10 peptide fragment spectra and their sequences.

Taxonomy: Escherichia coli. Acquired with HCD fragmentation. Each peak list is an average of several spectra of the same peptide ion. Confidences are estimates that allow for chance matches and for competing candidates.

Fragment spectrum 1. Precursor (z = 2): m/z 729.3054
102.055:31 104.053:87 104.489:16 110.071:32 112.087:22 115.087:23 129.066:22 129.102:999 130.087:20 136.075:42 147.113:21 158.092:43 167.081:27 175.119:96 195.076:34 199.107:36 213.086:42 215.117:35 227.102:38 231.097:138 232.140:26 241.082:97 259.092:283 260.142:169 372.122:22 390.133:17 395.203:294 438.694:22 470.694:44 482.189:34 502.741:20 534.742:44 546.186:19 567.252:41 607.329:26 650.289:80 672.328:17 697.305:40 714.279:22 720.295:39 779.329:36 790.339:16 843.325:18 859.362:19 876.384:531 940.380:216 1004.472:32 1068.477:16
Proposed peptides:
#1 EEMKPEM[Oxidation]GDYGR (prob. 0.99)
Intensity explained: 66%; Source protein: Uncharacterized oxidoreductase YhhX (yhhX, P46853); Residues: 289-300
Fragment ions:
a1: 102.055
Imm-M: 104.053
Imm-R-NH3: 112.087
Imm-Y: 136.075
y1-NH3: 158.092
y1: 175.119
int(PE-CO): 199.107
y2-NH3: 215.117
int(PE): 227.102
a2: 231.097
y2: 232.140
b2-H2O: 241.082
b2: 259.092
int(MK): 260.142
b3-H2O: 372.122
b3: 390.133
y3: 395.203
y8-CH4SO(2+): 438.694
y8(2+): 470.694
y9-CH4SO(2+): 502.741
y9(2+): 534.742
int(PEM[Oxidation]GD): 546.186
y5: 567.252
y6-CH4SO: 650.289
precursor-CH4SO(2+): 697.305
precursor-H2O(2+): 720.295
y7-CH4SO: 779.329
y7: 843.325
y8-CH4SO: 876.384
y8: 940.380
y9-CH4SO: 1004.472
y9: 1068.477

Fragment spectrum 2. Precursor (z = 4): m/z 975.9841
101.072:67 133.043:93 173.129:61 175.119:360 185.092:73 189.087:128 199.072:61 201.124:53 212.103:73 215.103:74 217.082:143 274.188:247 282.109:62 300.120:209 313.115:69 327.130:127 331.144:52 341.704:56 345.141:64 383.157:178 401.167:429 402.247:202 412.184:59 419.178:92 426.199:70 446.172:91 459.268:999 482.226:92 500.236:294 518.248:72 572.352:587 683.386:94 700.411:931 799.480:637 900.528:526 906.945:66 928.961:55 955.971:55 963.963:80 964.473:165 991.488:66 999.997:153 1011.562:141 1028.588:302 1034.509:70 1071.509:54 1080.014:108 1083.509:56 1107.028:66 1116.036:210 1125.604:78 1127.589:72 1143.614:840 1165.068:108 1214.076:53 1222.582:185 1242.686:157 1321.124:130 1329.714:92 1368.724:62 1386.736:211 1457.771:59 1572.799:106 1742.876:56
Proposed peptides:
#1 DTTTVNGGTVHFKGEVVNAAC[Carbamidomethyl]AVDAGSVDQTVQLGQVR (prob. 0.99)
Intensity explained: 89%
Fragment ions:
Imm-Q: 101.072
Imm-C(cam): 133.043
int(TV-CO): 173.129
y1: 175.119
a2: 189.087
b2-H2O: 199.072
int(TV): 201.124
int(VD): 215.103
b2: 217.082
y2: 274.188
b3-H2O: 300.120
int(DQT-H2O): 327.130
int(C[Carbamidomethyl]AV): 331.144
int(DQT): 345.141
b4-H2O: 401.167
y3: 402.247
b4: 419.178
int(C[Carbamidomethyl]AVD): 446.172
y4: 459.268
b5-H2O: 500.236
b5: 518.248
y5: 572.352
y6-NH3: 683.386
y6: 700.411
y7: 799.480
y8: 900.528
b18(2+): 928.961
b19-NH3(2+): 955.971
b19(2+): 964.473
b20-NH3(2+): 991.488
b20(2+): 999.997
y9-NH3: 1011.562
y9: 1028.588
b21(2+): 1080.014
b11: 1083.509
b22-NH3(2+): 1107.028
y10-H2O: 1125.604
y10: 1143.614
b23(2+): 1165.068
b24-NH3(2+): 1214.076
b24(2+): 1222.582
y11: 1242.686
b27-H2O(2+): 1321.124
y12: 1329.714
y13-H2O: 1368.724
y13: 1386.736
y14: 1457.771
y15: 1572.799
b17: 1742.876

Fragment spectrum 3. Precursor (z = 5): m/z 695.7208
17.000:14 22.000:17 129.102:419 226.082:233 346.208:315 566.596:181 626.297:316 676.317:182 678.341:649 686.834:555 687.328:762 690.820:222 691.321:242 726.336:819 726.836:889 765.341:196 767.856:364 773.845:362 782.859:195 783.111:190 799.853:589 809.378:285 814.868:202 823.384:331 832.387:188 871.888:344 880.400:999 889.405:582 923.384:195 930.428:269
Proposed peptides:
#1 ENSQEAHEAIRPSDVNVM[Oxidation]AESLKDM[Oxidation]EADAQK (prob. 0.90)
Intensity explained: 69%; Source protein: DNA topoisomerase 1 (topA, P06612); Residues: 359-389
Fragment ions:
y1-H2O: 129.102
b2-H2O: 226.082
y3: 346.208
y15(3+): 566.596
y11(2+): 626.297
y12(2+): 690.820
y12(2+) M+1: 691.321
y13(2+): 726.336
y13(2+) M+1: 726.836
y14-CH4SO(2+): 767.856
b14-H2O(2+): 773.845
b14(2+): 782.859
y14(2+): 799.853
b15-H2O(2+): 823.384
b15(2+): 832.387
b16-H2O(2+): 880.400
b16(2+): 889.405
y8: 923.384
b17-NH3(2+): 930.428

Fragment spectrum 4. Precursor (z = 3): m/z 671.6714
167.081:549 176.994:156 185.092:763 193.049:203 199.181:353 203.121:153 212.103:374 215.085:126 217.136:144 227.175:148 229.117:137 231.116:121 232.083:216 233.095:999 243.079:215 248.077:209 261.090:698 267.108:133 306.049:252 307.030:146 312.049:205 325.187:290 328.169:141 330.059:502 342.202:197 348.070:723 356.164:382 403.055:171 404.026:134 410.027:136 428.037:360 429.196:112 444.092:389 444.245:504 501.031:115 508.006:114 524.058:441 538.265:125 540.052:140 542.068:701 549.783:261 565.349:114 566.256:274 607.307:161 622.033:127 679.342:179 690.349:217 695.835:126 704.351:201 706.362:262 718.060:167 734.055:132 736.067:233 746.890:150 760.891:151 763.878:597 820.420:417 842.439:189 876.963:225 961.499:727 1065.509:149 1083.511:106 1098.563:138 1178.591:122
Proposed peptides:
#1 EMLLDAIEHPEKYPNLT (prob. 0.99)
Intensity explained: 36%; Source protein: PFL-like enzyme TdcE (tdcE, P42632); Residues: 718-734
Fragment ions:
a2: 233.095
b2-H2O: 243.079
b2: 261.090
int(PNL): 325.187
int(LLD): 342.202
b3-H2O: 356.164
int(DAIE): 429.196
y4: 444.245
y9(2+): 549.783
y5: 607.307
y12(2+): 706.362
y13(2+): 763.878
y14(2+): 820.420
y15(2+): 876.963
y8: 961.499
y9: 1098.563

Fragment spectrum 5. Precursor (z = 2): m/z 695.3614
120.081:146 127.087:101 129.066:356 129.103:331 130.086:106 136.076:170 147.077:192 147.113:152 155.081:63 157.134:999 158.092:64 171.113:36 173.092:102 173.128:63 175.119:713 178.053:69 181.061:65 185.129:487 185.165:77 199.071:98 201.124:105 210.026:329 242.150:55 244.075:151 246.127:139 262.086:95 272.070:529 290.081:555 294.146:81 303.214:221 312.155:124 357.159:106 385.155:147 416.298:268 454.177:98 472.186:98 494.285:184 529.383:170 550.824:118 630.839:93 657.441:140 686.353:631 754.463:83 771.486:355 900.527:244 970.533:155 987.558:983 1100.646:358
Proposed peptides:
#1 EC[Carbamidomethyl]ISENQILKR (prob. 0.99)
Intensity explained: 58%; Source protein: Anaerobic glycerol-3-phosphate dehydrogenase subunit A (glpA, P0A9C0); Residues: 70-80
Fragment ions:
y1-NH3: 158.092
int(IS-CO): 173.128
y1: 175.119
int(IS): 201.124
int(QI): 242.150
a2: 262.086
b2-H2O: 272.070
b2: 290.081
y2: 303.214
b3-H2O: 385.155
y3: 416.298
b4-H2O: 472.186
y8(2+): 494.285
y4: 529.383
y9(2+): 550.824
y10(2+): 630.839
y5: 657.441
precursor-H2O(2+): 686.353
y6-NH3: 754.463
y6: 771.486
y7: 900.527
y8-NH3: 970.533
y8: 987.558
y9: 1100.646

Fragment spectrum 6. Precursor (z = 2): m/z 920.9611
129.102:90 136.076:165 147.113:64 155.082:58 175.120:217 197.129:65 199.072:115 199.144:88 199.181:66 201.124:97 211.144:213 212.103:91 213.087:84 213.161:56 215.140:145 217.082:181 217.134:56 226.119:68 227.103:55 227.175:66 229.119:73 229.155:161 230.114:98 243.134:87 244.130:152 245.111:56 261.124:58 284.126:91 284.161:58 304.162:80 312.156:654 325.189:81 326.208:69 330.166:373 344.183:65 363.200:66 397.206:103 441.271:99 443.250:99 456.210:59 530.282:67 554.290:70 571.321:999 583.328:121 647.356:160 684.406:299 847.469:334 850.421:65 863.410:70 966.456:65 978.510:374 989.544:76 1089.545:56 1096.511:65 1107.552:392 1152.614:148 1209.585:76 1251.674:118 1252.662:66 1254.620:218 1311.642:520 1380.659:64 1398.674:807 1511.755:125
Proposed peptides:
#1 DTLLSGFEMYLPGIER (prob. 0.99)
Intensity explained: 71%
Fragment ions:
Imm-Y: 136.076
int(PG): 155.082
y1: 175.120
int(TL-H2O): 197.129
b2-H2O: 199.072
int(LL-CO): 199.181
int(LS): 201.124
int(LP): 211.144
int(TL): 215.140
b2: 217.082
int(LL): 227.175
int(IE): 243.134
y2: 304.162
b3-H2O: 312.156
b3: 330.166
int(PGIE): 397.206
b4: 443.250
b5: 530.282
y5: 571.321
y6: 684.406
y7: 847.469
b8: 863.410
y8: 978.510
y9-H2O: 1089.545
y9: 1107.552
y10: 1254.620
y11: 1311.642
y12-H2O: 1380.659
y12: 1398.674
y13: 1511.755

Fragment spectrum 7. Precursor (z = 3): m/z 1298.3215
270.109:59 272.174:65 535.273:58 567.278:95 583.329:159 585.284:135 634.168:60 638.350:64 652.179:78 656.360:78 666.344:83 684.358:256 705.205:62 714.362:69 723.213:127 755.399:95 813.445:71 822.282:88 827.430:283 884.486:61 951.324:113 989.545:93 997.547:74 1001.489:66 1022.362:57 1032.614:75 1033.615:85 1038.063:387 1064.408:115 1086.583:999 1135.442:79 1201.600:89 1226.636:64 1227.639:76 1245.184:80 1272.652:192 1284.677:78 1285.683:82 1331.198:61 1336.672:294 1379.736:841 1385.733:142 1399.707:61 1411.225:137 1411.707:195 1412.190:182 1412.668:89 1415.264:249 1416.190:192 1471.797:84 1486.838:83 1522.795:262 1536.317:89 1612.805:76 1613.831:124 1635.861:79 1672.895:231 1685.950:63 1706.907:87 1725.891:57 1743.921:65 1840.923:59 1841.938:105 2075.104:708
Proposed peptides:
#1 EGMEVKGIVKN[Deamidated]LTDYGAFVDLGGVDGLLHITDMAWK (prob. 0.90)
Intensity explained: 15%; Source protein: Small ribosomal subunit protein bS1 (rpsA, P0AG67); Residues: 191-226
Fragment ions:
y4: 535.273
b11-NH3(2+): 585.284
y8: 1001.489
y10: 1227.639
y11: 1284.677
y11 M+1: 1285.683
y12: 1399.707
y26(2+): 1411.707
y26(2+) M+1: 1412.190
y26(2+) M+2: 1412.668
y15: 1612.805
b31-NH3(2+): 1613.831
y16: 1725.891
y17: 1840.923
y17 M+1: 1841.938

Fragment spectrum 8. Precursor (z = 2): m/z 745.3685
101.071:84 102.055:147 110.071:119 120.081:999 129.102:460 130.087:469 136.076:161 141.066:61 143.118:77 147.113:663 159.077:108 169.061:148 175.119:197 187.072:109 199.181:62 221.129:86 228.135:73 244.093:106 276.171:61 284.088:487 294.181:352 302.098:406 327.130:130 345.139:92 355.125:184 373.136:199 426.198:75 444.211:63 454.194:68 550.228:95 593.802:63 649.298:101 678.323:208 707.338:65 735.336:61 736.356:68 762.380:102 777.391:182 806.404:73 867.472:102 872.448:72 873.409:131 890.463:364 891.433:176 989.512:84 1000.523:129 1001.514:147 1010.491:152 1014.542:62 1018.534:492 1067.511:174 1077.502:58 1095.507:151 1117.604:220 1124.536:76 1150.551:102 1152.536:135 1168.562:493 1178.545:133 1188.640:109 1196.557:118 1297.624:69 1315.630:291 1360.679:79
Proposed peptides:
#1 EGDAVQLVGFGTFK with a sodium ion in place of a proton (+21.982 Da); the site is not settled (prob. 0.99)
Source protein: DNA-binding protein HU-alpha (hupA, P0ACF0); Residues: 38-51
Fragment ions:
Imm-Q: 101.071
a1: 102.055
Imm-F: 120.081
a2: 159.077
b2-H2O: 169.061
b2: 187.072
int(VQ): 228.135
int(GDA): 244.093
b3-H2O: 284.088
b3: 302.098
a4: 345.139
b4-H2O: 355.125
b4: 373.136
b5-H2O: 454.194
y6: 678.323
y7: 777.391
y9-H2O: 1000.523
y9-NH3: 1001.514
y9: 1018.534
y10: 1117.604
y11: 1188.640
y13: 1360.679

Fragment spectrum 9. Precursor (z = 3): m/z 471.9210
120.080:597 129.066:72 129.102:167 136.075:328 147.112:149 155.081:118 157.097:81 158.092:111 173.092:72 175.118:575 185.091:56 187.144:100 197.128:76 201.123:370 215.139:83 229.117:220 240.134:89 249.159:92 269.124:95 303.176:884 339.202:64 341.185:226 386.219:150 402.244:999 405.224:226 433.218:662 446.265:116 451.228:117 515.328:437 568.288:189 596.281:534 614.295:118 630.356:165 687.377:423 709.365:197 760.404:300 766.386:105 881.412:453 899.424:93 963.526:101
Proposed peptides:
#1 EAIHYIGDLVQR (prob. 0.99)
Intensity explained: 72%; Source protein: DNA-directed RNA polymerase subunit alpha (rpoA, P0A7Z4); Residues: 273-284
Fragment ions:
Imm-Y: 136.075
y1-NH3: 158.092
a2: 173.092
y1: 175.118
int(DL-CO): 201.123
int(DL): 229.117
y2: 303.176
y3: 402.244
y10(3+): 405.224
b4-H2O: 433.218
b4: 451.228
y4: 515.328
b5-H2O: 596.281
b5: 614.295
y5: 630.356
y6: 687.377
b6-H2O: 709.365
b7-H2O: 766.386
b8-H2O: 881.412
b8: 899.424
y8: 963.526

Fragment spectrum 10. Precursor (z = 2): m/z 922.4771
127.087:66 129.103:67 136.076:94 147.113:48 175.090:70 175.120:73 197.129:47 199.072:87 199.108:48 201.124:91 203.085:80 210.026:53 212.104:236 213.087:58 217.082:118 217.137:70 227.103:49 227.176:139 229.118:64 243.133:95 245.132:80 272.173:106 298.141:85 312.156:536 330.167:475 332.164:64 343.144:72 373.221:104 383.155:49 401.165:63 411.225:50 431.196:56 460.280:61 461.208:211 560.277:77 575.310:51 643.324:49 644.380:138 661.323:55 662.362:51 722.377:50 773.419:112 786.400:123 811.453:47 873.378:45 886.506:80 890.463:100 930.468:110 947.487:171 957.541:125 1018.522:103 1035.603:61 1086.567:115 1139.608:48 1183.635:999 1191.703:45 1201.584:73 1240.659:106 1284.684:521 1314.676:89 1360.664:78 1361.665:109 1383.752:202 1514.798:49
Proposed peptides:
#1 DTLMVTPEAIESAITPR (prob. 0.99)
Intensity explained: 61%; Source protein: UDP-4-amino-4-deoxy-L-arabinose--oxoglutarate aminotransferase (arnB, P77690); Residues: 111-127
Fragment ions:
y1: 175.120
b2-H2O: 199.072
int(TP): 199.108
int(VT): 201.124
b2: 217.082
int(LM-CO): 217.137
int(PE): 227.103
int(IE): 243.133
int(LM): 245.132
y2: 272.173
int(PEA): 298.141
b3-H2O: 312.156
b3: 330.167
int(MVT): 332.164
y3: 373.221
int(PEAI): 411.225
b4: 461.208
b5: 560.277
y6: 644.380
b6: 661.323
y7: 773.419
y8: 886.506
y9: 957.541
y11: 1183.635
y12: 1284.684
y13: 1383.752
y14: 1514.798